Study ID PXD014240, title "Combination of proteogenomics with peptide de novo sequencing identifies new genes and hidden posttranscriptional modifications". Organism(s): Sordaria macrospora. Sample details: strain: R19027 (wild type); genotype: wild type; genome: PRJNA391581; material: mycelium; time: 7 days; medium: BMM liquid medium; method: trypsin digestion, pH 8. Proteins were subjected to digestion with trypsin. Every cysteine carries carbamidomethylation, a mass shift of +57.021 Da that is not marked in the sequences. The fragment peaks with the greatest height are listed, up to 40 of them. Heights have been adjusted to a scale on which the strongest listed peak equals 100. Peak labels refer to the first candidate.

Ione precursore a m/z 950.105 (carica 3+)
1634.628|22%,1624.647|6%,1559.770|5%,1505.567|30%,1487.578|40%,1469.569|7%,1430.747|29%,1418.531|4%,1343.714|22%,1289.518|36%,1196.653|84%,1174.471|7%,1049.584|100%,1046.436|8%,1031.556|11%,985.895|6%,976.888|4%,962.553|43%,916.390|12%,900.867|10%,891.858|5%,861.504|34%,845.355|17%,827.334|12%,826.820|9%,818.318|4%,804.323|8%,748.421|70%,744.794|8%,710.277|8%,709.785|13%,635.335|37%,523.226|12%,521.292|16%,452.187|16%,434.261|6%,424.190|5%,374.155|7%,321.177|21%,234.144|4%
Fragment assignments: y2 = 234.144 | y3 = 321.177 | y4 = 434.261 | y5 = 521.292 | y6 = 635.335 | y7 = 748.421 | y8 = 861.504 | y9 = 962.553 | y10 = 1049.584 | y11 = 1196.653 | y12 = 1343.714 | y13 = 1430.747 | y14 = 1559.770 | b5 = 452.187 | b6 = 523.226 | b9 = 845.355 | b10 = 916.390 | b12 = 1174.471 | b13 = 1289.518 | b14 = 1418.531 | b14++ = 709.785 | b15 = 1505.567 | b16++ = 826.820 | y10-H2O = 1031.556 | b15-H2O = 1487.578 | b15-NH3++ = 744.794 | b16-H2O = 1634.628 | b16-NH3++ = 818.318 | b17-NH3++ = 891.858 | b19-NH3++ = 985.895 | a5 = 424.190
Potential peptides:
1. GAAN(deam)HAANHAEEDESFFSTILNSLSSK (prob. 90%)
PTMs: deamidation on N4 | Chemical formula: C121H182N34O46 | Theoretical neutral mass: 2847.2947 Da | Bonds covered: 18 of 26 | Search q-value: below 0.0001 | Source protein: DUF7721 domain-containing protein (SMACR_00186, A0A8S9A4J2) | Order not fixed by the main ion series: G1-H5, A7-H9, S26-K27